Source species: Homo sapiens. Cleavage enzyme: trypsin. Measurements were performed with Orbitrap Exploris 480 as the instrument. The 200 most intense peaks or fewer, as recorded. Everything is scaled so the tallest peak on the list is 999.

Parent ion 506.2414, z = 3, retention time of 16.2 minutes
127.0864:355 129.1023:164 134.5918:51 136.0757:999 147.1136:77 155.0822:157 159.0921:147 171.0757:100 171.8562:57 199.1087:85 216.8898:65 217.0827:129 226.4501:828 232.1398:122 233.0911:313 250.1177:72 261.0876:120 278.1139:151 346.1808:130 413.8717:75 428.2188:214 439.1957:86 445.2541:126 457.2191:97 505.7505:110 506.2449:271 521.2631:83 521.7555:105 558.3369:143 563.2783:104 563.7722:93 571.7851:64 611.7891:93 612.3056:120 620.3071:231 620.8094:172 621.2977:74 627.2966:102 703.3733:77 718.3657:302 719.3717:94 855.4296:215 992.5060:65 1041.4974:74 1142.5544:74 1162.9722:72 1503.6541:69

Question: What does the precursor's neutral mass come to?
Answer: 1515.702 Da, calculated as (m/z − 1.00728) × 3.

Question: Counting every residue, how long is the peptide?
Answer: Peptide length = 12 residues.

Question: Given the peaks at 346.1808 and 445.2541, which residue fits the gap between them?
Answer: The match is valine (V): gap 99.0733, residue mass 99.0684.

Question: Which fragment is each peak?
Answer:
y3 +GRN	346.1808
y4 +V	445.2541
y5 +I	558.3369
y6 +C(cam)	718.3657
y7 +H	855.4296
y7++	428.2188
y8 +W	1041.4974
y8++	521.2631
y9 +T	1142.5544
y9++	571.7851
y10++ +P	620.3071
y10+++	413.8717
b2 +YN	278.1139
y9-NH3++	563.2783
y10-NH3++	611.7891
b2-NH3	261.0876
a2	250.1177
precursor+++	506.2449
internal PT	199.1087
imm Y	136.0757
imm W	159.0921
y10++ M+1	620.8094
y6 M+1	719.3717

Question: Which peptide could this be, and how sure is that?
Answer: YNPTWHC(cam)IVGRN (0.99)